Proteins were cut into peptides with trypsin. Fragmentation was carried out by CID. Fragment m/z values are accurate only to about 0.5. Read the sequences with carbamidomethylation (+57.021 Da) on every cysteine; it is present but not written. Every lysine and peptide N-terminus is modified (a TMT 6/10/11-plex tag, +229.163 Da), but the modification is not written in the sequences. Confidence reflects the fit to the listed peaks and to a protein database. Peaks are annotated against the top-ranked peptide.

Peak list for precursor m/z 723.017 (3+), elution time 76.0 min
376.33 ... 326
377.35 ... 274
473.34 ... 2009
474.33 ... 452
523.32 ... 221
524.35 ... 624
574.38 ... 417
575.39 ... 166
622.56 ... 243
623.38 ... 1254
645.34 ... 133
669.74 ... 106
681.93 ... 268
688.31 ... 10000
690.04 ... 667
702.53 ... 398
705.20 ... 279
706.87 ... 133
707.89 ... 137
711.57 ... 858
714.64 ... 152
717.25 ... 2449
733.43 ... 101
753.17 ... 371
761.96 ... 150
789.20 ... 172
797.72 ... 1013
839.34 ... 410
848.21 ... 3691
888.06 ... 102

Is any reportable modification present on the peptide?
No, there is none to report.

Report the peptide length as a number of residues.
15 residues.

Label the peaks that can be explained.
848.21 = b13^2+, 717.25 = p-18^3+, 473.34 = y2, 797.72 = b12^2+, 690.04 = b9^2+, 474.33 = y2 isotope, 574.38 = y3, 702.53 = y5, 376.33 = y1, 575.39 = y3 isotope

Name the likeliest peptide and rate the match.
WIDDESCNESGATPK
How sure: very strong
Other possibilities: n/a